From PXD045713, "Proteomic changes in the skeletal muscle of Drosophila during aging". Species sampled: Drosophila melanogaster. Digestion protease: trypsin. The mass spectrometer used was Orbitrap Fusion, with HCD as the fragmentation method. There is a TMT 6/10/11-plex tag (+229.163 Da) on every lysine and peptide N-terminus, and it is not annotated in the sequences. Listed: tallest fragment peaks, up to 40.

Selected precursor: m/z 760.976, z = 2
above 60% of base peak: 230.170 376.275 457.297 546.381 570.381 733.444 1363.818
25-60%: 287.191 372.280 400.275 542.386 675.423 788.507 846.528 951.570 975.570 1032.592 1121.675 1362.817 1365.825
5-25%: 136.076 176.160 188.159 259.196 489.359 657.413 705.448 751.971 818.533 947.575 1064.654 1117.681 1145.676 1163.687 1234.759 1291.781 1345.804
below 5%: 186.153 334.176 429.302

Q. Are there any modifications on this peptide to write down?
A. Modifications to report: none.

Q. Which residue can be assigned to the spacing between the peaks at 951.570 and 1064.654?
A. A difference of 113.084 is observed; it matches leucine or isoleucine (L/I), residue mass 113.084.

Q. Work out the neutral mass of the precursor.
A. It comes to 1519.937 Da, via (m/z − 1.00728) × 2.

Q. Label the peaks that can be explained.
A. 376.275 y1 +K | 489.359 y2 +L | 546.381 y3 +G | 675.423 y4 +E | 788.507 y5 +L | 951.570 y6 +Y | 1064.654 y7 +I | 1121.675 y8 +G | 1234.759 y9 +L | 287.191 b1 +G | 400.275 b2 +L | 457.297 b3 +G | 570.381 b4 +I | 733.444 b5 +Y | 846.528 b6 +L | 975.570 b7 +E | 1032.592 b8 +G | 1145.676 b9 +L | 657.413 y4-H2O | 259.196 a1 | 372.280 a2 | 429.302 a3 | 542.386 a4 | 705.448 a5 | 818.533 a6 | 947.575 a7 | 1117.681 a9 | 751.971 p-H2O^2+ | 334.176 internal-GIY | 136.076 Imm-Y | 230.170 whole tag

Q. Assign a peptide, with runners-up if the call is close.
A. GLGIYLEGLK
Estimated confidence: firm, 99%

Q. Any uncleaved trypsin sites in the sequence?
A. Missed cleavages: none.

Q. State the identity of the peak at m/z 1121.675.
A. m/z 1121.675 corresponds to y8, i.e. the last 8 residues (GIYLEGLK), charge 1+.

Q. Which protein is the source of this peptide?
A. Enoyl-CoA delta isomerase 1, mitochondrial (Dmel\CG4598, Q9VL68), residues 266 to 275.

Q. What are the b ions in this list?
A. b1, b2, b3, b4, b5, b6, b7, b8 and b9.